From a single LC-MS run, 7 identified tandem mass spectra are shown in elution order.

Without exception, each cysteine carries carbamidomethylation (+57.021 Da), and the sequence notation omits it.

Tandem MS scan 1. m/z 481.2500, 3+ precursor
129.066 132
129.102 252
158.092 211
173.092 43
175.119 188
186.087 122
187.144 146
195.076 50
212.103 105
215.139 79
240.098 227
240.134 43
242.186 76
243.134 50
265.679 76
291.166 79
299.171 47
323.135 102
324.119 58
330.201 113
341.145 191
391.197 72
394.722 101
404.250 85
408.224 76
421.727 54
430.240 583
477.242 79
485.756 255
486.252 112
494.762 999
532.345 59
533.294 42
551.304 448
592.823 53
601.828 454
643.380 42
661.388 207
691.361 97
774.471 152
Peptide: [-17.0265]-QQTLEAEEAKRR - near certain, 99%
Peaks accounted for: 494.76 is y8^2; 430.24 is y7^2; 601.83 is y10^2; 551.30 is y9^2; 485.76 is y8-H2O^2; 240.10 is b2; 158.09 is y1-NH3; 341.15 is b3; 175.12 is y1; 187.14 is int TL-CO; 330.20 is y5^2; 486.25 is y8-NH3^2; 212.10 is a2; 323.14 is b3-H2O; 394.72 is y6^2; 215.14 is int TL; 265.68 is y4^2; 324.12 is b3-NH3; 421.73 is y7-NH3^2; 592.82 is y10-H2O^2; 243.13 is int LE

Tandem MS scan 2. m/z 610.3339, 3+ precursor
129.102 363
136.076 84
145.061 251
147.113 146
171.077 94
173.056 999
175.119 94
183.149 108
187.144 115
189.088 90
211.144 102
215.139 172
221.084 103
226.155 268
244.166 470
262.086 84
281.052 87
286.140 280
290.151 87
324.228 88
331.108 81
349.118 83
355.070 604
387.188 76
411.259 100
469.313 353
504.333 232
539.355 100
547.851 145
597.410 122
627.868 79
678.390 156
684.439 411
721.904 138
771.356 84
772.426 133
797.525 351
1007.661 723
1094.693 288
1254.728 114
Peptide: [+43.0058]-ELTSTCSPIISKPKPK - near certain, 99%
Peaks accounted for: 173.06 is b1; 1007.66 is y9; 244.17 is y2; 684.44 is y6; 129.10 is y1-H2O; 469.31 is y4; 797.53 is y7; 1094.69 is y10; 286.14 is b2; 226.16 is y2-H2O; 145.06 is a1; 504.33 is y9^2; 215.14 is int LT; 678.39 is y12^2; 147.11 is y1; 547.85 is y10^2; 721.90 is y13^2; 772.43 is y14^2; 597.41 is y5; 187.14 is int LT-CO; 1254.73 is y11; 183.15 is int PI-CO; 211.14 is int PI; 411.26 is int SPII; 539.36 is int PIISK; 171.08 is int TS-H2O; 189.09 is int TS; 324.23 is int PII; 262.09 is int TC; 349.12 is int STC; 331.11 is int STC-H2O; 627.87 is y11^2; 387.19 is b3

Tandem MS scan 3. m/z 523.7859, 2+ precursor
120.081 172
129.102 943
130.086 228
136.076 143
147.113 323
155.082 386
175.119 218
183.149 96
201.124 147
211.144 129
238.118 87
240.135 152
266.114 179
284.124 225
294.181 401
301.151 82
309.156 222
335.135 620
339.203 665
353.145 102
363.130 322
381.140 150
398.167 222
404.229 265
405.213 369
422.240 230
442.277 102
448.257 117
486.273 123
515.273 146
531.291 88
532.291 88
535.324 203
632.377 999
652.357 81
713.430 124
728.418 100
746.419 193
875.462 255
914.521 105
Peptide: [+43.0058]-KENPLQFK - near certain, 99%
Peaks accounted for: 632.38 is y5; 129.10 is y1-H2O; 339.20 is int PLQ; 294.18 is y2; 405.21 is y3-NH3; 147.11 is y1; 404.23 is y3-H2O; 875.46 is y7; 422.24 is y3; 130.09 is y1-NH3; 284.12 is b2-NH3; 398.17 is b3-NH3; 535.32 is y4; 746.42 is y6; 120.08 is Imm-F; 515.27 is precursor-NH3^2; 211.14 is int PL; 486.27 is int PLQF; 183.15 is int PL-CO; 301.15 is b2

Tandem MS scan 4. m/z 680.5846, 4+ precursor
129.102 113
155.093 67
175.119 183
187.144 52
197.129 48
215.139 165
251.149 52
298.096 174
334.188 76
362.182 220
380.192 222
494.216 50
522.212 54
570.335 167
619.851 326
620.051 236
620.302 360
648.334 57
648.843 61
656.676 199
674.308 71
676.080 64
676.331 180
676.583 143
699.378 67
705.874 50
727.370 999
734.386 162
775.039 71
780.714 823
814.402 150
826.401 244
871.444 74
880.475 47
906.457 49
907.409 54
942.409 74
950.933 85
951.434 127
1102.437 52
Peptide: ELHCPDRALCGGDGAAALREPGAGLR - very likely, 90%
Peaks accounted for: 727.37 is y22^3; 780.71 is y23^3; 620.30 is y24^4 iso1; 619.85 is y13^2; 826.40 is y24^3; 620.05 is y24^4; 380.19 is b3; 362.18 is b3-H2O; 656.68 is y20^3; 175.12 is y1; 676.33 is precursor-NH3^4; 298.10 is int HC; 570.34 is y6; 215.14 is a2; 734.39 is y16^2; 814.40 is y17^2; 676.58 is precursor-NH3^4 iso1; 699.38 is y7; 676.08 is precursor-H2O^4; 522.21 is b4-H2O; 251.15 is int LH; 705.87 is y15^2; 906.46 is y19^2

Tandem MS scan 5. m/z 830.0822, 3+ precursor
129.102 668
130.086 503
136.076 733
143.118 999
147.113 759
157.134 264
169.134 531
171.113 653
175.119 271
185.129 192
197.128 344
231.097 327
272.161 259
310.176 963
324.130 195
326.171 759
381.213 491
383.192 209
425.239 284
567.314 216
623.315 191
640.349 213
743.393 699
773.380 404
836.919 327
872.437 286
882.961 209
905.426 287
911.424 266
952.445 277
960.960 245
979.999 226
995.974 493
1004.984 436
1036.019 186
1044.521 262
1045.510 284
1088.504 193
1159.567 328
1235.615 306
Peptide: AVTEQ[+0.9840]GHELSNEERNLLSVAYK - very likely, 85%; or other - long shot, 15%
Peaks accounted for: 143.12 is a2; 310.18 is y2; 147.11 is y1; 136.08 is Imm-Y; 129.10 is y1-H2O; 171.11 is b2; 130.09 is y1-NH3; 995.97 is b18-H2O^2; 381.21 is y3; 1004.98 is b18^2; 773.38 is y20^3; 1159.57 is y20^2; 231.10 is int TE; 1045.51 is b19-H2O^2; 1044.52 is y18^2; 272.16 is b3; 980.00 is y17^2; 567.31 is y5; 882.96 is y15^2; 383.19 is b4-H2O; 324.13 is int Q[+0.9840]GH

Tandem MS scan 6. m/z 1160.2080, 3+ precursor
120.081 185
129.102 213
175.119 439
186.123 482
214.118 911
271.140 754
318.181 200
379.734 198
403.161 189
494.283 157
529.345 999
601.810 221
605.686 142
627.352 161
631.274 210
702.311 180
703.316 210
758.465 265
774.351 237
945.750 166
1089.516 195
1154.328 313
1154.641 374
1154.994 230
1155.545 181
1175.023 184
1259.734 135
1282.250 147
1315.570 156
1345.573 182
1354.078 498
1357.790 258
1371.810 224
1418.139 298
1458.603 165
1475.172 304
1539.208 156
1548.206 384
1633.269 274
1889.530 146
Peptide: NVGIFLKNEDEEEEEEEKDEAEDLLGRGSR - very likely, 90%
Peaks accounted for: 214.12 is b2; 271.14 is b3; 1354.08 is y23^2; 186.12 is a2; 175.12 is y1; 1548.21 is y26^2; 1418.14 is y24^2; 1633.27 is y28^2; 758.47 is y7; 601.81 is y11^2; 318.18 is int GIF; 379.73 is y7^2; 120.08 is Imm-F; 1175.02 is y20^2; 1345.57 is y23-NH3^2; 627.35 is b6-NH3; 1539.21 is y26-H2O^2

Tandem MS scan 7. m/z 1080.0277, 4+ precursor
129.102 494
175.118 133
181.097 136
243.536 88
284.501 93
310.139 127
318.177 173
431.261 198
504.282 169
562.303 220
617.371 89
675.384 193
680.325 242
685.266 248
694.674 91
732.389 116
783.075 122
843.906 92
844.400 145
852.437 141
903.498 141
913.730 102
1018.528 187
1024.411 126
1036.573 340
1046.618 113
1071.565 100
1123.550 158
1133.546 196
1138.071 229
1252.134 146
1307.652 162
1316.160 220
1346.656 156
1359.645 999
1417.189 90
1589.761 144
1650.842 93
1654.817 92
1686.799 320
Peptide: KIFDIDEAEEGVKDLKIESDVQEPTEPEDDLDIMLGNK - very likely, 90%
Peaks accounted for: 1359.65 is y12; 129.10 is y1-H2O; 1686.80 is y15; 685.27 is int PEDDLD; 680.33 is y12^2; 1138.07 is b20^2; 1316.16 is b23^2; 562.30 is y5; 431.26 is y4; 1133.55 is y10; 675.38 is y6; 1018.53 is y9; 318.18 is y3; 504.28 is b4; 1307.65 is b23-NH3^2; 1346.66 is b12; 844.40 is b7-NH3; 1589.76 is b14; 903.50 is y8; 732.39 is b6; 1071.57 is b19-H2O^2; 843.91 is y15^2; 617.37 is b5

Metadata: The analysed material came from Homo sapiens. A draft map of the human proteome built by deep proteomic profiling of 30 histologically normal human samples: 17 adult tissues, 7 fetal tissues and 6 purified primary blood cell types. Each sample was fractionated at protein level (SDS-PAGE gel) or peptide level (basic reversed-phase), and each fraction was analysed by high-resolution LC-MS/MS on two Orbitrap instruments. Sample details: clinical group: histologically normal; time: fetal; material: ovary; extract: basic reversed-phase peptide fractionation; method: basic reversed-phase fractionation, LTQ Orbitrap Elite; fraction: 04. The enzyme used for digestion was trypsin. The fragments were produced by HCD.